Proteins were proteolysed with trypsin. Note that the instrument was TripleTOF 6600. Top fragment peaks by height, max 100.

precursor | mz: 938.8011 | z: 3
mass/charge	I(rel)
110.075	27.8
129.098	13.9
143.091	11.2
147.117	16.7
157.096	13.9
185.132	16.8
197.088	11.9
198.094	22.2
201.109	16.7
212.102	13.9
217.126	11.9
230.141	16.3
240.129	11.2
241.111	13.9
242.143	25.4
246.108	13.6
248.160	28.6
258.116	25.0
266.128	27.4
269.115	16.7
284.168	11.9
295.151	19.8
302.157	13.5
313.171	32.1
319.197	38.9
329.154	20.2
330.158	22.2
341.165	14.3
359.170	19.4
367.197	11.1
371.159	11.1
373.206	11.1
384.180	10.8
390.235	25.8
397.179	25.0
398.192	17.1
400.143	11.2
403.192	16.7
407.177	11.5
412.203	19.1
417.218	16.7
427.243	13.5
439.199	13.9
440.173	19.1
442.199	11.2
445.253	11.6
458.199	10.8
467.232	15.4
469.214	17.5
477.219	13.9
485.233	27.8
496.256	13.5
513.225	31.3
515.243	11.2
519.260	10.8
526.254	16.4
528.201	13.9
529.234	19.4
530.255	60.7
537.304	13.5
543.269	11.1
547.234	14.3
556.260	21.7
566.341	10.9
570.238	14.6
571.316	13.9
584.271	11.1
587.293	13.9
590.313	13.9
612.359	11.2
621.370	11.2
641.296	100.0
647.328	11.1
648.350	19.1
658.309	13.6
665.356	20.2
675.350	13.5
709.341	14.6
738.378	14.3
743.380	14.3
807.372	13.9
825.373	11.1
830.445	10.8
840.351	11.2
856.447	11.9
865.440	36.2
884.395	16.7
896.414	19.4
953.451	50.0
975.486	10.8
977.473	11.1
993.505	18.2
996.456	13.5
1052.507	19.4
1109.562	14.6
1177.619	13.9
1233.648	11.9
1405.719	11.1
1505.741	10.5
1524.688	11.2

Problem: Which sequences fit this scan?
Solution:
  IMMHQPSAGVGGTAADIAIQAEQFAATK	99%

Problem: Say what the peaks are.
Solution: 641.30 (b5), 953.45 (b9), 319.20 (y3), 865.44 (y8), 513.23 (b4), 248.16 (y2), 485.23 (a4), 390.24 (y4), 665.36 (y6), 896.41 (b8), 1052.51 (b10), 993.51 (y9), 477.22 (b9++), 807.37 (b7-H2O), 1177.62 (y11), 537.30 (y5), 1524.69 (b16), 373.21 (y4-NH3), 825.37 (b7), 1405.72 (y13), 975.49 (b20++)